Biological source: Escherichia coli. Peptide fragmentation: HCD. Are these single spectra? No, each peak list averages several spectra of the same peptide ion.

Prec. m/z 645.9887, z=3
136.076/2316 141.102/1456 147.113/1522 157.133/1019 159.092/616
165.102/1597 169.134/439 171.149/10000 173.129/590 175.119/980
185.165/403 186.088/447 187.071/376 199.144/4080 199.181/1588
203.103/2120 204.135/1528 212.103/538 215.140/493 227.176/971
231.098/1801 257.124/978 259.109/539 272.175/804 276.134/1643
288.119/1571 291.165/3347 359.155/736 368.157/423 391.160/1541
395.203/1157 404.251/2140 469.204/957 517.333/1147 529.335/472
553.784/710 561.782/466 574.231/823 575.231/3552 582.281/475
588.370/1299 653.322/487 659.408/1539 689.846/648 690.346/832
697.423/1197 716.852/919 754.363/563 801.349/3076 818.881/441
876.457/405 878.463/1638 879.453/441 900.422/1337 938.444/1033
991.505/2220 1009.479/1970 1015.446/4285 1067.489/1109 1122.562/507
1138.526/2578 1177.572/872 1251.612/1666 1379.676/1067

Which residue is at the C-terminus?
Lysine (K).

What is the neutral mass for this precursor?
Result 1934.944 Da; calc: (m/z − 1.00728) × 3.

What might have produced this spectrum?
VVTEGAGALAC(+305.07)AALLSGK - very strong

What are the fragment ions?
147.11: y1 | 204.14: y2 | 291.17: y3 | 404.25: y4 | 517.33: y5 | 588.37: y6 | 659.41: y7 | 1067.49: y8 | 1138.53: y9 | 1251.61: y10 | 1379.68: y12 | 690.35: y12++ | 754.36: y14++ | 818.88: y15++ | 199.14: b2 | 653.32: y11-NH3++ | 716.85: y13-H2O++ | 171.15: a2 | 186.09: internal-GAG | 187.07: internal-EG | 199.18: internal-LL-CO | 203.10: internal-TE-CO | 227.18: internal-LL | 231.10: internal-TE | 257.12: internal-GAGA | 288.12: internal-TEG | 359.16: internal-TEGA

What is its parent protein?
L-threonine dehydratase catabolic TdcB (tdcB, P0AGF6), residues 279 to 296.